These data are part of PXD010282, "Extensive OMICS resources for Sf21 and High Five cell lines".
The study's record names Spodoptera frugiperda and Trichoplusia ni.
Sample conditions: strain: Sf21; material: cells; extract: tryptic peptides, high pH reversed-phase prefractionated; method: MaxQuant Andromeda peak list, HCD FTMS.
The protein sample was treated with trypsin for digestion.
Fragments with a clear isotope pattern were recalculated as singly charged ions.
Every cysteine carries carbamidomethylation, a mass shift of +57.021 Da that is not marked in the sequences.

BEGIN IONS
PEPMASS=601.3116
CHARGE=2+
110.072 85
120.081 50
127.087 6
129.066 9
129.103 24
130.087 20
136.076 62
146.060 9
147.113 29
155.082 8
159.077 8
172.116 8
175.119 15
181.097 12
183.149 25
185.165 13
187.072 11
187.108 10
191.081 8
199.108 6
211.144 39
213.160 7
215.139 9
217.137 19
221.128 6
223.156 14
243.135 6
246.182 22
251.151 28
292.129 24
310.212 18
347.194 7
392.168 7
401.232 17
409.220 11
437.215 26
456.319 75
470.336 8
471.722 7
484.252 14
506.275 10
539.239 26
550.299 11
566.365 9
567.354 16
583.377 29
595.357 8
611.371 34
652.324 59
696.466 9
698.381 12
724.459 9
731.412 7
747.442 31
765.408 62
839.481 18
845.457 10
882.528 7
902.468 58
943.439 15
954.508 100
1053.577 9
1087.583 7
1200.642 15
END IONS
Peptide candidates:
- DALHLIFGCR (99%)
Modified residues: only the fixed ones
Elemental formula: C53H84N16O14S
Matched intensity: 32%
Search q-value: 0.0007
Measured neutral mass: 1200.609 Da
Annotated peaks:
- 175.119: y1
- 392.168: y3
- 539.239: y4
- 652.324: y5
- 765.408: y6
- 902.468: y7
- 187.072: b2
- 437.215: b4
- 550.299: b5
- 159.077: a2
- 409.220: a4
- 110.072: imm H
- 120.081: imm F